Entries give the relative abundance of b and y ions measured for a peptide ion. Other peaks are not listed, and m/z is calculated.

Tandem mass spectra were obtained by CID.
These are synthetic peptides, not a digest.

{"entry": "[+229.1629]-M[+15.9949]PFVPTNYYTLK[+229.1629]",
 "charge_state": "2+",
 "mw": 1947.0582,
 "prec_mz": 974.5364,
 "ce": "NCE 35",
 "mzs": [376.28, 377.21, 489.36, 590.41, 621.33, 720.40, 753.47, 786.44, 1228.68, 1571.87, 1572.80],
 "intensities": [23, 31, 8, 8, 8, 38, 8, 23, 100, 46, 62],
 "label": ["y(1)", "b(1)", "y(2)", "y(3)", "b(3)", "b(4)", "y(4)", "y(11)++", "y(8)", "y(11)", "b(11)"]}

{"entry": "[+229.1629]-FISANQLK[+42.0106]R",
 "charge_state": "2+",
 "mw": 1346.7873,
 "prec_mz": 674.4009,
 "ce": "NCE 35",
 "mzs": [345.22, 377.24, 458.31, 490.32, 577.35, 586.37, 587.35, 648.39, 700.41, 762.43, 771.45, 858.48, 890.49, 971.56, 1003.58, 1173.68],
 "intensities": [6, 56, 5, 38, 18, 8, 2, 15, 16, 14, 26, 100, 31, 79, 47, 31],
 "label": ["y(2)", "b(1)", "y(3)", "b(2)", "b(3)", "y(4)", "b(8)++", "b(4)", "y(5)", "b(5)", "y(6)", "y(7)", "b(6)", "y(8)", "b(7)", "b(8)"]}

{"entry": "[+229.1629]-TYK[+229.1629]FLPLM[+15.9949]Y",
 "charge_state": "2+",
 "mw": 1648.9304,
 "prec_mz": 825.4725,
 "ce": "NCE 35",
 "mzs": [329.12, 331.22, 442.20, 494.28, 499.81, 539.25, 556.35, 604.88, 652.34, 661.42, 734.94, 799.41, 851.54, 998.61, 1111.69, 1156.66, 1319.73, 1321.83],
 "intensities": [11, 2, 1, 2, 14, 36, 58, 8, 8, 62, 68, 1, 6, 17, 100, 2, 2, 5],
 "label": ["y(2)", "b(1)", "y(3)", "b(2)", "b(4)++", "y(4)", "b(5)++", "b(6)++", "y(5)", "b(7)++", "b(8)++", "y(6)", "b(3)", "b(4)", "b(5)", "y(7)", "y(8)", "b(7)"]}

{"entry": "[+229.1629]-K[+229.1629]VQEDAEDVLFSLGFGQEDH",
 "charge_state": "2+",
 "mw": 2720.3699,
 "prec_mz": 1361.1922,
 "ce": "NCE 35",
 "mzs": [400.15, 568.75, 585.23, 587.43, 686.50, 732.29, 789.32, 793.45, 814.56, 832.38, 866.98, 902.40, 910.50, 943.60, 954.42, 967.04, 989.43, 995.55, 1058.62, 1069.08, 1097.59, 1129.66, 1136.50, 1161.62, 1226.14, 1249.58, 1258.70, 1283.66, 1348.65, 1373.73, 1463.68, 1472.80, 1585.88, 1592.72, 1663.76, 1732.95, 1778.79, 1819.98, 1907.83, 1933.07, 1990.09],
 "intensities": [2, 1, 12, 10, 5, 11, 32, 19, 9, 1, 9, 25, 5, 19, 2, 5, 37, 14, 88, 7, 4, 10, 25, 9, 16, 27, 18, 100, 9, 64, 9, 42, 45, 3, 36, 43, 5, 13, 1, 13, 9],
 "label": ["y(3)", "y(10)++", "y(5)", "b(1)", "b(2)", "y(6)", "y(7)", "b(10)++", "b(3)", "y(15)++", "b(11)++", "y(8)", "b(12)++", "b(4)", "y(17)++", "b(13)++", "y(9)", "b(14)++", "b(5)", "b(15)++", "b(16)++", "b(6)", "y(10)", "b(17)++", "b(18)++", "y(11)", "b(7)", "b(19)++", "y(12)", "b(8)", "y(13)", "b(9)", "b(10)", "y(14)", "y(15)", "b(11)", "y(16)", "b(12)", "y(17)", "b(13)", "b(14)"]}

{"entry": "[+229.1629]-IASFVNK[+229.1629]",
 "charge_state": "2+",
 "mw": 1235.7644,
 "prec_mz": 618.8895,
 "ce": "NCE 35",
 "mzs": [343.25, 376.28, 414.29, 490.32, 501.32, 589.39, 648.39, 736.46, 747.46, 823.49, 861.50, 894.52],
 "intensities": [56, 24, 42, 39, 29, 36, 23, 25, 27, 51, 12, 100],
 "label": ["b(1)", "y(1)", "b(2)", "y(2)", "b(3)", "y(3)", "b(4)", "y(4)", "b(5)", "y(5)", "b(6)", "y(6)"]}

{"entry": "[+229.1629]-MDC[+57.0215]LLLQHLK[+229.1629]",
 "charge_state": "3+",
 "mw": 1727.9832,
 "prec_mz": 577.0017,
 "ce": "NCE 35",
 "mzs": [313.71, 361.21, 376.28, 377.74, 434.28, 476.24, 489.36, 490.83, 547.37, 620.82, 626.42, 627.38, 636.27, 677.36, 684.90, 749.35, 754.48, 862.44, 867.56, 975.52, 1103.58],
 "intensities": [45, 2, 83, 18, 18, 12, 100, 23, 2, 77, 75, 37, 10, 51, 1, 39, 20, 60, 7, 25, 32],
 "label": ["y(3)++", "b(1)", "y(1)", "y(4)++", "y(5)++", "b(2)", "y(2)", "y(6)++", "y(7)++", "b(8)++", "y(3)", "y(8)++", "b(3)", "b(9)++", "y(9)++", "b(4)", "y(4)", "b(5)", "y(5)", "b(6)", "b(7)"]}

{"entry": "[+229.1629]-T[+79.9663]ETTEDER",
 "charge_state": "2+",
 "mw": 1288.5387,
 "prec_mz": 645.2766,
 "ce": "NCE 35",
 "mzs": [274.62, 304.16, 325.14, 375.67, 411.18, 419.19, 440.19, 540.23, 548.23, 750.33, 871.36, 879.37, 986.39, 1115.43],
 "intensities": [1, 100, 1, 3, 14, 9, 2, 11, 13, 9, 3, 20, 74, 12],
 "label": ["y(4)++", "y(2)", "y(5)++", "y(6)++", "b(1)", "y(3)", "y(7)++", "b(2)", "y(4)", "y(6)", "b(5)", "y(7)", "b(6)", "b(7)"]}

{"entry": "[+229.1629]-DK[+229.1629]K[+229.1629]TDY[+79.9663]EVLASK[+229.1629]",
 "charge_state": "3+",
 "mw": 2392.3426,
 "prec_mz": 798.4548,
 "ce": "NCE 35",
 "mzs": [345.20, 376.28, 463.31, 530.36, 534.34, 580.88, 617.30, 638.40, 647.43, 667.83, 702.46, 746.50, 759.91, 824.43, 846.45, 873.97, 875.54, 930.51, 966.03, 1009.54, 1025.08, 1059.71, 1118.57, 1233.60, 1275.79, 1334.64],
 "intensities": [8, 9, 8, 5, 13, 4, 1, 42, 12, 2, 4, 19, 100, 10, 3, 14, 6, 15, 7, 3, 16, 2, 29, 1, 1, 2],
 "label": ["b(1)", "y(1)", "y(2)", "b(3)++", "y(3)", "b(4)++", "y(8)++", "b(5)++", "y(4)", "y(9)++", "b(2)", "y(5)", "b(6)++", "b(7)++", "y(10)++", "b(8)++", "y(6)", "b(9)++", "b(10)++", "b(11)++", "y(11)++", "b(3)", "y(7)", "y(8)", "b(5)", "y(9)"]}

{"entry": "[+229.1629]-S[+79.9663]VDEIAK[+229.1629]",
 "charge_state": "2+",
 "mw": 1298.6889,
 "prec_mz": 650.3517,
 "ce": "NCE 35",
 "mzs": [345.22, 376.28, 397.17, 402.74, 447.31, 452.27, 496.24, 560.40, 611.26, 689.44, 740.31, 804.47, 853.39, 903.53, 924.43],
 "intensities": [3, 54, 18, 3, 59, 4, 2, 43, 65, 100, 27, 39, 27, 39, 22],
 "label": ["y(4)++", "y(1)", "b(1)", "y(5)++", "y(2)", "y(6)++", "b(2)", "y(3)", "b(3)", "y(4)", "b(4)", "y(5)", "b(5)", "y(6)", "b(6)"]}

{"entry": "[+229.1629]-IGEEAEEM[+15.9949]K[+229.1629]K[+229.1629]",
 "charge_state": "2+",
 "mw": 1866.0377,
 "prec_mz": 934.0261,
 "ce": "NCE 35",
 "mzs": [343.25, 376.28, 400.28, 529.32, 605.35, 658.36, 669.87, 729.40, 733.53, 734.39, 746.39, 762.90, 858.44, 880.57, 987.48, 1009.61, 1134.52, 1138.65, 1209.69, 1338.73, 1467.78, 1491.78, 1524.80],
 "intensities": [12, 14, 4, 35, 16, 23, 15, 19, 10, 4, 14, 28, 32, 100, 38, 23, 9, 8, 16, 12, 2, 8, 21],
 "label": ["b(1)", "y(1)", "b(2)", "b(3)", "y(6)++", "b(4)", "y(7)++", "b(5)", "y(2)", "y(8)++", "b(9)++", "y(9)++", "b(6)", "y(3)", "b(7)", "y(4)", "b(8)", "y(5)", "y(6)", "y(7)", "y(8)", "b(9)", "y(9)"]}

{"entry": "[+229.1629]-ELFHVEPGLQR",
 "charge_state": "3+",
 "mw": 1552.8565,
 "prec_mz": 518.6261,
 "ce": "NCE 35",
 "mzs": [175.12, 285.67, 303.18, 359.21, 378.72, 416.26, 428.25, 468.26, 472.30, 473.28, 492.77, 541.79, 569.81, 570.34, 598.33, 619.37, 626.35, 690.38, 699.38, 756.42, 798.45, 855.49, 984.54],
 "intensities": [3, 8, 1, 2, 78, 1, 35, 5, 4, 5, 100, 2, 1, 78, 2, 32, 3, 7, 41, 13, 18, 1, 3],
 "label": ["y(1)", "y(5)++", "y(2)", "b(1)", "b(4)++", "y(3)", "b(5)++", "y(8)++", "b(2)", "y(4)", "b(6)++", "y(9)++", "b(8)++", "y(5)", "y(10)++", "b(3)", "b(9)++", "b(10)++", "y(6)", "b(4)", "y(7)", "b(5)", "b(6)"]}

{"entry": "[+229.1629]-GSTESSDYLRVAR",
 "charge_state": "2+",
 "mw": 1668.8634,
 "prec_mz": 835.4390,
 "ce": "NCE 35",
 "mzs": [345.22, 374.22, 475.27, 490.27, 501.33, 604.31, 614.41, 648.83, 663.33, 691.35, 692.35, 712.86, 748.38, 777.47, 778.38, 892.50, 893.40, 979.53, 1056.47, 1066.56, 1169.55, 1195.61, 1325.65, 1424.72, 1495.76],
 "intensities": [4, 2, 4, 1, 1, 22, 1, 1, 8, 5, 3, 3, 38, 74, 29, 8, 100, 2, 3, 16, 3, 1, 3, 1, 14],
 "label": ["y(3)", "b(2)", "b(3)", "y(8)++", "y(4)", "b(4)", "y(5)", "y(11)++", "b(10)++", "b(5)", "y(12)++", "b(11)++", "b(12)++", "y(6)", "b(6)", "y(7)", "b(7)", "y(8)", "b(8)", "y(9)", "b(9)", "y(10)", "b(10)", "b(11)", "b(12)"]}